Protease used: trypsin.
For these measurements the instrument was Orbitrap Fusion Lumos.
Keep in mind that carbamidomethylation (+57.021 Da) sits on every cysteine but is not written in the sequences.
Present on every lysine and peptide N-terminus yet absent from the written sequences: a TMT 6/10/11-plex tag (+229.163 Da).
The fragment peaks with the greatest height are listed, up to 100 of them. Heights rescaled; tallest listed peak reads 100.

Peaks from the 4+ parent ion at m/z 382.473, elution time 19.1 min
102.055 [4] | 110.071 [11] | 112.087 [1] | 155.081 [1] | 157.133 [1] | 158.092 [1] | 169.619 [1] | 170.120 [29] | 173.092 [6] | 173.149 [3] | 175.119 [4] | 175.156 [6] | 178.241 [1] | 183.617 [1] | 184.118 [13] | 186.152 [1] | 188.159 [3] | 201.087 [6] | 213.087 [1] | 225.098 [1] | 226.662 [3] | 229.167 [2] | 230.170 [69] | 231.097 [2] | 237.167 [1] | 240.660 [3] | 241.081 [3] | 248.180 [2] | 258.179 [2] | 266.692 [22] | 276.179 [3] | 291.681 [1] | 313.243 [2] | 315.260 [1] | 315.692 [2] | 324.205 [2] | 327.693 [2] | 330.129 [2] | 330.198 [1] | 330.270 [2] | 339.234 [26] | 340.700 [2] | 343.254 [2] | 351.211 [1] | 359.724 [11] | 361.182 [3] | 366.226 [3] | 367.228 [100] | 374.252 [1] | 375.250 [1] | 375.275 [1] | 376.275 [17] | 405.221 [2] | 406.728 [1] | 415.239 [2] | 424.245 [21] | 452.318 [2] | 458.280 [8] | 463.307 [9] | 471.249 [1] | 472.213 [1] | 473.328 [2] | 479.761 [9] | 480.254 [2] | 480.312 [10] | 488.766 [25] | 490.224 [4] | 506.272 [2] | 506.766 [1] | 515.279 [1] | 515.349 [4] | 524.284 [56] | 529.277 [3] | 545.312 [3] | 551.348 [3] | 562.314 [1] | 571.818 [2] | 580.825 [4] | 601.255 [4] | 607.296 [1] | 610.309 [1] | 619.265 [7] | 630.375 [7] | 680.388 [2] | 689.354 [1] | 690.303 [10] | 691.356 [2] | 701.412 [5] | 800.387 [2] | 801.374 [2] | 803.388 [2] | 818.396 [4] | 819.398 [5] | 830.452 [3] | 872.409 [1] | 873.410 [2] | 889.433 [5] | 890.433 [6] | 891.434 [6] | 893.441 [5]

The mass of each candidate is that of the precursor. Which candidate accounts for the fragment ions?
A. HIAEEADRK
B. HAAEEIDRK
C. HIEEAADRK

Pick A, HIAEEADRK.

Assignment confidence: 99%
Fragment matches:
376.275 y1
266.692 y2²⁺
324.205 y3²⁺
359.724 y4²⁺
424.245 y5²⁺
488.766 y6²⁺
524.284 y7²⁺
580.825 y8²⁺
367.228 b1
184.118 b1²⁺
480.312 b2
240.660 b2²⁺
551.348 b3
276.179 b3²⁺
680.388 b4
340.700 b4²⁺
405.221 b5²⁺
515.349 y2-NH3
258.179 y2-NH3²⁺
630.375 y3-NH3
315.692 y3-NH3²⁺
701.412 y4-NH3
351.211 y4-NH3²⁺
830.452 y5-NH3
415.239 y5-H2O²⁺
479.761 y6-H2O²⁺
480.254 y6-NH3²⁺
515.279 y7-H2O²⁺
571.818 y8-H2O²⁺
339.234 a1
452.318 a2
173.092 AE-CO internal
201.087 AE internal
330.129 AEE internal
472.213 EADR internal
102.055 Imm-E
110.071 Imm-H
112.087 Imm-R-NH3
230.170 tag ion